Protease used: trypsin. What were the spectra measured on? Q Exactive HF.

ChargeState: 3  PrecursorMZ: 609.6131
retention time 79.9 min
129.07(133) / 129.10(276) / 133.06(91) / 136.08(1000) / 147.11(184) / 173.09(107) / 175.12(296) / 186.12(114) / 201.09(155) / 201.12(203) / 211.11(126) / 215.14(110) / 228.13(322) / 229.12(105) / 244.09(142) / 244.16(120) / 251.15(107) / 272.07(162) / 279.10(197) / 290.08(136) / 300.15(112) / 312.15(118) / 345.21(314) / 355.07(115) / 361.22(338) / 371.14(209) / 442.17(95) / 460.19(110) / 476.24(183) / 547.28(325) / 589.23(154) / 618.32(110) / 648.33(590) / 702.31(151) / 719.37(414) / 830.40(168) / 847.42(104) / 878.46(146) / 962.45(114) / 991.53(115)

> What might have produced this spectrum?
EC(cam)VAEIYDQATADSVR
Estimated confidence: high

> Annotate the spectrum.
175.12 [y1]; 361.22 [y3]; 476.24 [y4]; 547.28 [y5]; 648.33 [y6]; 719.37 [y7]; 847.42 [y8]; 962.45 [y9]; 290.08 [b2]; 460.19 [b4]; 589.23 [b5]; 702.31 [b6]; 830.40 [y8-NH3]; 272.07 [b2-H2O]; 371.14 [b3-H2O]; 442.17 [b4-H2O]; 173.09 [AT internal]; 201.09 [AE internal]; 244.09 [DQ internal]; 279.10 [YD internal]; 300.15 [VAE internal]; 136.08 [imm Y]

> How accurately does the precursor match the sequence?
A theoretical m/z of 609.6124 puts the error at +1.2 ppm.